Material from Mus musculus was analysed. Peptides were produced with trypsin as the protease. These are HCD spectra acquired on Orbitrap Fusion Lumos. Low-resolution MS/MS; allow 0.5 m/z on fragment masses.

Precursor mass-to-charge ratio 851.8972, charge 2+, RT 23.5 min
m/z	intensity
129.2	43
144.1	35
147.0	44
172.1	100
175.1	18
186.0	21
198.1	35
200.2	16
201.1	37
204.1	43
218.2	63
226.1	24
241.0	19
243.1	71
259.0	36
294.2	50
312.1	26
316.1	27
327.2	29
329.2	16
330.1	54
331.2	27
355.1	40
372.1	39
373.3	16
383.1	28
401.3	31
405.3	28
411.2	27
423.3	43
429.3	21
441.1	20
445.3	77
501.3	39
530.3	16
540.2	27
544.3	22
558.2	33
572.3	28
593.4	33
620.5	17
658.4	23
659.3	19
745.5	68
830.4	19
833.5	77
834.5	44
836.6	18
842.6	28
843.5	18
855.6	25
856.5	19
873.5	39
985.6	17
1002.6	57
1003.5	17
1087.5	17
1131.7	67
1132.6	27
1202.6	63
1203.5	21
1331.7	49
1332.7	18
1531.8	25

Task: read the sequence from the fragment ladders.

Precursor m/z = 851.8972, charge = 2+, neutral mass = 1701.780 Da.

Starting from water plus a proton (19.018), the y series reads from the C-terminus:
y1 147.0: +128.0 = K/Q
y2 218.2: +71.2 = A
y4 445.3: +227.1 = a gap, perhaps A + R, or K/Q + V, or L/I + N
y6 658.4: +213.1 = a gap, perhaps G + R, or N + V
y7 745.5: +87.1 = S
y8 873.5: +128.0 = K/Q
y9 1002.6: +129.1 = E
y10 1131.7: +129.1 = E
y11 1202.6: +70.9 = A
y12 1331.7: +129.1 = E
y14 1531.8: +200.1 = a gap, perhaps A + E, or C + P, or L/I + S, or T + V
Intact peptide (MH+) less the final y ion: 171.0 = a gap, perhaps G + N

b-ion series, N-terminus onward, starting at 1.007 (a proton):
b? 172.1: +171.1 = a gap, perhaps G + N
b? 243.1: +71.0 = A
b? 372.1: +129.0 = E
b? 501.3: +129.2 = E
b? 572.3: +71.0 = A
b? 830.4: +258.1 = tentatively E + E

From these steps alone: <171.1>AEEAEE(K/Q)S<213.1><227.1>A(K/Q).

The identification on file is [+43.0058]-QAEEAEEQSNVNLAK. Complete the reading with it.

- [+43.0058]-Q: calculated 171.064, observed 171.1
- NV: calculated 213.111, observed 213.1
- NL: calculated 227.127, observed 227.1
Calculated mass 1701.781 Da; observed 1701.780 Da.

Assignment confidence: strong
What each peak is: b(1) 172.1 | y(4) 445.3 | b(2) 243.1 | y(7) 745.5 | y(10) 1131.7 | y(2) 218.2 | y(11) 1202.6 | y(9) 1002.6 | y(12) 1331.7 | y(1) 147.0 | y(1)-H2O 129.2 | b(3)-NH3 355.1 | y(8) 873.5 | b(3) 372.1 | b(4) 501.3 | a(1) 144.1 | b(5) 572.3 | y(10)+i 1132.6 | y(8)-H2O 855.6 | y(14) 1531.8 | b(2)-NH3 226.1 | y(6) 658.4 | y(5) or a(5) 544.3 | y(11)+i 1203.5 | b(7) 830.4 | y(12)+i 1332.7 | y(9)-NH3 985.6 | y(9)+i 1003.5 | y(2)-H2O 200.2